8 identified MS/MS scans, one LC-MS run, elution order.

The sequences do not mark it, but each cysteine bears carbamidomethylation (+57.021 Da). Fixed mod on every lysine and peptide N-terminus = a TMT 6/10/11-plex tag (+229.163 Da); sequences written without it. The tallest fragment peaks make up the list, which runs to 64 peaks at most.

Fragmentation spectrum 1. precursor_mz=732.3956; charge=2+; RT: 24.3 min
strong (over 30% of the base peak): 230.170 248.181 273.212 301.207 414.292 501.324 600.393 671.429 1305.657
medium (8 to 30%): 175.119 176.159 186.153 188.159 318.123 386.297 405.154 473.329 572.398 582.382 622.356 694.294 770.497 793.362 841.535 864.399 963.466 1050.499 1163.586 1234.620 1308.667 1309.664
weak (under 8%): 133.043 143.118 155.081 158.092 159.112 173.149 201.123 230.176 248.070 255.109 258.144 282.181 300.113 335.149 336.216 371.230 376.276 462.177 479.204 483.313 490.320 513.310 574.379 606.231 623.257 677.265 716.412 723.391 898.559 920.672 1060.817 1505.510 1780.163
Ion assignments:
| m/z | ion |
|---|---|
| 175.119 | y_1 |
| 335.149 | y_2 |
| 479.204 | y_4 |
| 623.257 | y_6 |
| 694.294 | y_7 |
| 793.362 | y_8 |
| 864.399 | y_9 |
| 963.466 | y_10 |
| 1050.499 | y_11 |
| 1163.586 | y_12 |
| 301.207 | b_1 |
| 414.292 | b_2 |
| 501.324 | b_3 |
| 600.393 | b_4 |
| 671.429 | b_5 |
| 770.497 | b_6 |
| 841.535 | b_7 |
| 898.559 | b_8 |
| 158.092 | y_1-NH3 |
| 318.123 | y_2-NH3 |
| 405.154 | y_3-NH3 |
| 462.177 | y_4-NH3 |
| 606.231 | y_6-NH3 |
| 677.265 | y_7-NH3 |
| 483.313 | b_3-H2O |
| 582.382 | b_4-H2O |
| 273.212 | a_1 |
| 386.297 | a_2 |
| 473.329 | a_3 |
| 572.398 | a_4 |
| 723.391 | precursor-H2O++ |
| 201.123 | int(LS) |
| 248.070 | int(SC) |
| 258.144 | int(SVA) |
| 371.230 | int(LSVA) |
| 133.043 | Imm-C(cam) |
| 230.170 | tag ion |
Possible sequences:
  ALSVAVAGSGSCR (0.99)
Modified residues: only the fixed ones | Precursor error: +0.1 ppm | Source protein: Dystroglycan 1 (Dag1, F1M8K0) | Protein positions: 700-712 | Protein's organism: Rattus norvegicus | Order taken from the database: G10-S11

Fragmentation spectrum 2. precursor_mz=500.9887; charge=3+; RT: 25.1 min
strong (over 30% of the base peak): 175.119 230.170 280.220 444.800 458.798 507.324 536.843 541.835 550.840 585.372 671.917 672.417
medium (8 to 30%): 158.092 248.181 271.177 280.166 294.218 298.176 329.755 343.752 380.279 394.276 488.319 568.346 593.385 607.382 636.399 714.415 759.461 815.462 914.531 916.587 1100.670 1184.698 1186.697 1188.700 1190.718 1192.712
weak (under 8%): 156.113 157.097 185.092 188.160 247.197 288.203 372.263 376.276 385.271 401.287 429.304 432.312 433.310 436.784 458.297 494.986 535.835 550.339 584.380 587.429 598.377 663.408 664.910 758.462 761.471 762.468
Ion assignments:
| m/z | ion |
|---|---|
| 175.119 | y_1 |
| 288.203 | y_2 |
| 401.287 | y_3 |
| 488.319 | y_4 |
| 585.372 | y_5 |
| 714.415 | y_6 |
| 815.462 | y_7 |
| 914.531 | y_8 |
| 587.429 | b_1 |
| 294.218 | b_1++ |
| 343.752 | b_2++ |
| 394.276 | b_3++ |
| 916.587 | b_4 |
| 458.798 | b_4++ |
| 507.324 | b_5++ |
| 1100.670 | b_6 |
| 550.840 | b_6++ |
| 607.382 | b_7++ |
| 158.092 | y_1-NH3 |
| 271.177 | y_2-NH3 |
| 568.346 | y_5-NH3 |
| 385.271 | b_3-H2O++ |
| 541.835 | b_6-H2O++ |
| 598.377 | b_7-H2O++ |
| 494.986 | precursor-H2O+++ |
| 157.097 | int(PS-CO) |
| 185.092 | int(PS) |
| 280.166 | int(PSI-H2O) |
| 298.176 | int(PSI) |
| 230.170 | tag ion |
Possible sequences:
  KVTEPSILR (0.99)
Modified residues: only the fixed ones | Precursor error: +0.1 ppm | Source protein: Kinesin-like protein KIF1A (Kif1a, F1M4A4) | Protein positions: 580-588 | Protein's organism: Rattus norvegicus | Order taken from the database: none

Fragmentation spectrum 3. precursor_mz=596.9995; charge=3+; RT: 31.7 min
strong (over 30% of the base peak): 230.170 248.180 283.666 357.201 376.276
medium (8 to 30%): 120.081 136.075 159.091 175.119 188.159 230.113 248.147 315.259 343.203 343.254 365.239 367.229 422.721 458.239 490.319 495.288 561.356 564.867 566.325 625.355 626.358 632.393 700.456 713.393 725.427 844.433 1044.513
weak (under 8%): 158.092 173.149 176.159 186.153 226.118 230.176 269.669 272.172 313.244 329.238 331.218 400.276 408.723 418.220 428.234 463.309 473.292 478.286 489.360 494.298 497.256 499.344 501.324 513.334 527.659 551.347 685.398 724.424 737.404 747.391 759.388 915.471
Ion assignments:
| m/z | ion |
|---|---|
| 376.276 | y_1 |
| 490.319 | y_2 |
| 561.356 | y_3 |
| 632.393 | y_4 |
| 367.229 | b_1 |
| 495.288 | b_2 |
| 248.147 | b_2++ |
| 566.325 | b_3 |
| 283.666 | b_3++ |
| 713.393 | b_4 |
| 357.201 | b_4++ |
| 844.433 | b_5 |
| 422.721 | b_5++ |
| 915.471 | b_6 |
| 458.239 | b_6++ |
| 1044.513 | b_7 |
| 473.292 | y_2-NH3 |
| 685.398 | a_4 |
| 120.081 | Imm-F |
| 230.170 | tag ion |
Possible sequences:
  HQAFMAELAANK (0.99)
Modified residues: only the fixed ones | Precursor error: +0.5 ppm | Source protein: Spectrin beta chain, non-erythrocytic 2 (Sptbn2, Q9QWN8) | Protein positions: 1319-1330 | Protein's organism: Rattus norvegicus | Order taken from the database: none

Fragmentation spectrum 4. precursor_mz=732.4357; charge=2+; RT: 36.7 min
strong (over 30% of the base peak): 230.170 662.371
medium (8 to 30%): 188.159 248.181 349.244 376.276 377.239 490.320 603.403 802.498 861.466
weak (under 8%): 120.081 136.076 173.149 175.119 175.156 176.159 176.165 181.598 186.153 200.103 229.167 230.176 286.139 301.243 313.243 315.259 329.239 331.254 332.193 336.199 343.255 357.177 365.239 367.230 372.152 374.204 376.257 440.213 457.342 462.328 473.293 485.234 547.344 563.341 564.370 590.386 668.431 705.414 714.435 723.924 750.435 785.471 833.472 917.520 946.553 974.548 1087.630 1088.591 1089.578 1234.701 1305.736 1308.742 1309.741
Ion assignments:
| m/z | ion |
|---|---|
| 376.276 | y_1 |
| 603.403 | y_3 |
| 802.498 | y_5 |
| 917.520 | y_6 |
| 1087.630 | y_8 |
| 377.239 | b_1 |
| 490.320 | b_2 |
| 547.344 | b_3 |
| 662.371 | b_4 |
| 861.466 | b_6 |
| 974.548 | b_7 |
| 1088.591 | b_8 |
| 473.293 | y_2-NH3 |
| 714.435 | y_4-NH3 |
| 785.471 | y_5-NH3 |
| 349.244 | a_1 |
| 462.328 | a_2 |
| 833.472 | a_6 |
| 946.553 | a_7 |
| 723.924 | precursor-NH3++ |
| 200.103 | int(AQ) |
| 286.139 | int(LGD) |
| 357.177 | int(LGDA) |
| 372.152 | int(GDAQ) |
| 120.081 | Imm-F |
| 230.170 | tag ion |
Possible sequences:
  FLGDAQLNK (0.99)
Modified residues: only the fixed ones | Precursor error: +1.3 ppm | Order taken from the database: A5-Q6

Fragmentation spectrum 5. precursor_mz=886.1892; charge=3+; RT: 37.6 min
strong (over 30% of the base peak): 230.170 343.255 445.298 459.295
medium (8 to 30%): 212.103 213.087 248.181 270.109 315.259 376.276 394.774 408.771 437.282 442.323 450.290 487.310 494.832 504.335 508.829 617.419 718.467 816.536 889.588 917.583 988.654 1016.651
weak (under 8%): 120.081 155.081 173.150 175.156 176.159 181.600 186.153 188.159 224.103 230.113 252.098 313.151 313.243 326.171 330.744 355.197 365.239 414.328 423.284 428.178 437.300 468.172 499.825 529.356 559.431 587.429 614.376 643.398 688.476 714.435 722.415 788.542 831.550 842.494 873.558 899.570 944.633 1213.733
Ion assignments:
| m/z | ion |
|---|---|
| 376.276 | y_1 |
| 504.335 | y_2 |
| 617.419 | y_3 |
| 718.467 | y_4 |
| 831.550 | y_5 |
| 944.633 | y_6 |
| 1213.733 | y_9 |
| 587.429 | b_1 |
| 688.476 | b_2 |
| 816.536 | b_3 |
| 408.771 | b_3++ |
| 917.583 | b_4 |
| 459.295 | b_4++ |
| 1016.651 | b_5 |
| 508.829 | b_5++ |
| 614.376 | b_7++ |
| 722.415 | b_9++ |
| 487.310 | y_2-NH3 |
| 899.570 | b_4-H2O |
| 450.290 | b_4-H2O++ |
| 499.825 | b_5-H2O++ |
| 559.431 | a_1 |
| 788.542 | a_3 |
| 889.588 | a_4 |
| 988.654 | a_5 |
| 270.109 | int(DGP) |
| 313.151 | int(PNT) |
| 326.171 | int(PDL) |
| 428.178 | int(PNTD) |
| 230.170 | tag ion |
Possible sequences:
  KTQTVPNTDGPDLLTLQK (0.99)
Modified residues: only the fixed ones | Precursor error: +1.6 ppm | Source protein: Cyclin-dependent kinase-like 5 (Cdkl5, A0A8I5ZVL4) | Protein positions: 828-845 | Protein's organism: Rattus norvegicus | Order taken from the database: P6-N7, T8-D9, G10-D12

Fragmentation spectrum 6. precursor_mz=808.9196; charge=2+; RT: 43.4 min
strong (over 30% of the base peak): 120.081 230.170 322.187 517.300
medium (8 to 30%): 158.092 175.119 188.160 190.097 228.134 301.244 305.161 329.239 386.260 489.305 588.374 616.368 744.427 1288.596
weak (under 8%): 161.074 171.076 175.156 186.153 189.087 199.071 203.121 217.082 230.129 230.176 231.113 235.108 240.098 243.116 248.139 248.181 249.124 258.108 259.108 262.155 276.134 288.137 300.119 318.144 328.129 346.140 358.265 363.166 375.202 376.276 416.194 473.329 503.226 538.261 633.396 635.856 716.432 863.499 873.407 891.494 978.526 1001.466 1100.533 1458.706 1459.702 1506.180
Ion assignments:
| m/z | ion |
|---|---|
| 175.119 | y_1 |
| 322.187 | y_2 |
| 538.261 | y_4 |
| 873.407 | y_7 |
| 1001.466 | y_8 |
| 1100.533 | y_9 |
| 1288.596 | y_11 |
| 329.239 | b_1 |
| 386.260 | b_2 |
| 517.300 | b_3 |
| 616.368 | b_4 |
| 744.427 | b_5 |
| 891.494 | b_6 |
| 978.526 | b_7 |
| 158.092 | y_1-NH3 |
| 305.161 | y_2-NH3 |
| 301.244 | a_1 |
| 358.265 | a_2 |
| 489.305 | a_3 |
| 588.374 | a_4 |
| 716.432 | a_5 |
| 863.499 | a_6 |
| 171.076 | int(ST-H2O) |
| 189.087 | int(ST) |
| 199.071 | int(SE-H2O) |
| 217.082 | int(SE) |
| 228.134 | int(VQ) |
| 235.108 | int(FS) |
| 248.139 | int(QF-CO) |
| 276.134 | int(QF) |
| 288.137 | int(GMV) |
| 363.166 | int(QFS) |
| 375.202 | int(VQF) |
| 416.194 | int(GMVQ) |
| 120.081 | Imm-F |
| 230.170 | tag ion |
Possible sequences:
  VGMVQFSTSEFR (0.99)
Modified residues: only the fixed ones | Precursor error: +0.9 ppm | Source protein: Glutamate receptor 2 (Gria2, P19491) | Protein positions: 46-57 | Protein's organism: Rattus norvegicus | Order taken from the database: S9-E10

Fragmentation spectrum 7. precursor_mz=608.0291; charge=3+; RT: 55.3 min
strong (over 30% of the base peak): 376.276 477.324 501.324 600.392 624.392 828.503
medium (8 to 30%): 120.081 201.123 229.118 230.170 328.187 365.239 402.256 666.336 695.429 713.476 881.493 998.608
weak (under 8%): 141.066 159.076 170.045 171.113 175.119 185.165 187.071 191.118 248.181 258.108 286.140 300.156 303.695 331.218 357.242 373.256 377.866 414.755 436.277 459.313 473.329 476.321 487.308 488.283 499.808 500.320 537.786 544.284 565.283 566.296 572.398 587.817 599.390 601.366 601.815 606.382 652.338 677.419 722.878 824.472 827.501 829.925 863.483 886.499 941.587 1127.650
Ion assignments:
| m/z | ion |
|---|---|
| 376.276 | y_1 |
| 477.324 | y_2 |
| 624.392 | y_3 |
| 695.429 | y_4 |
| 824.472 | y_5 |
| 881.493 | y_6 |
| 331.218 | b_1 |
| 402.256 | b_2 |
| 501.324 | b_3 |
| 600.392 | b_4 |
| 713.476 | b_5 |
| 828.503 | b_6 |
| 941.587 | b_7 |
| 998.608 | b_8 |
| 1127.650 | b_9 |
| 459.313 | y_2-H2O |
| 606.382 | y_3-H2O |
| 303.695 | y_3-H2O++ |
| 677.419 | y_4-H2O |
| 863.483 | y_6-H2O |
| 473.329 | a_3 |
| 572.398 | a_4 |
| 159.076 | int(GE-CO) |
| 171.113 | int(AV) |
| 187.071 | int(GE) |
| 201.123 | int(ID-CO) |
| 229.118 | int(ID) |
| 258.108 | int(GEA) |
| 286.140 | int(DLG) |
| 300.156 | int(LGE) |
| 328.187 | int(VID) |
| 120.081 | Imm-F |
| 230.170 | tag ion |
Possible sequences:
  TAVVIDLGEAFTK (0.99)
Modified residues: only the fixed ones | Precursor error: +0.1 ppm | Source protein: Actin related protein 10 (Actr10, A0A8I6A8R4) | Protein positions: 14-26 | Protein's organism: Rattus norvegicus | Order taken from the database: none

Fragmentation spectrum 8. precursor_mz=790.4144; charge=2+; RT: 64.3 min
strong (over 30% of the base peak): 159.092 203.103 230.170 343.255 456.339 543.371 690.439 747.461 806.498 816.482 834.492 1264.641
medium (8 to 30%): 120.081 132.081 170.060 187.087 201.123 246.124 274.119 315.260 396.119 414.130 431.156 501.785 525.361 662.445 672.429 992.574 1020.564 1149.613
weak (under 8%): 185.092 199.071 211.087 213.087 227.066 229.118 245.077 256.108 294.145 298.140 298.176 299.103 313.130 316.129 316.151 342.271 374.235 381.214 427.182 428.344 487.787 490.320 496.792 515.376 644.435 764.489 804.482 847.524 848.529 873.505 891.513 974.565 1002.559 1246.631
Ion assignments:
| m/z | ion |
|---|---|
| 203.103 | y_2 |
| 343.255 | b_1 |
| 456.339 | b_2 |
| 543.371 | b_3 |
| 690.439 | b_4 |
| 747.461 | b_5 |
| 834.492 | b_6 |
| 1020.564 | b_7 |
| 1149.613 | b_8 |
| 1264.641 | b_9 |
| 185.092 | y_2-H2O |
| 298.176 | y_3-H2O |
| 525.361 | b_3-H2O |
| 672.429 | b_4-H2O |
| 816.482 | b_6-H2O |
| 1002.559 | b_7-H2O |
| 1246.631 | b_9-H2O |
| 315.260 | a_1 |
| 428.344 | a_2 |
| 515.376 | a_3 |
| 662.445 | a_4 |
| 806.498 | a_6 |
| 992.574 | a_7 |
| 201.123 | int(LS) |
| 227.066 | int(ED-H2O) |
| 229.118 | int(DL) |
| 245.077 | int(ED) |
| 246.124 | int(SW-CO) |
| 256.108 | int(SW-H2O) |
| 274.119 | int(SW) |
| 298.140 | int(DLS-H2O) |
| 316.129 | int(WE) |
| 316.151 | int(DLS) |
| 431.156 | int(WED) |
| 120.081 | Imm-F |
| 159.092 | Imm-W |
| 230.170 | tag ion |
Possible sequences:
  ILSFGSWEDLSP (0.99)
Modified residues: only the fixed ones | Precursor error: +0.6 ppm | Source protein: F-box only protein 6 (Fbxo6, Q923V4) | Protein positions: 273-284 | Protein's organism: Rattus norvegicus | Order taken from the database: S11-P12

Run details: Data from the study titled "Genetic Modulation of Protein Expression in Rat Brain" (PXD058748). The sample was taken from Rattus norvegicus. Conditions of this sample: material: whole brain. The proteins had been digested by trypsin. Mass spectrometer: Orbitrap Fusion. Fragmentation method: HCD.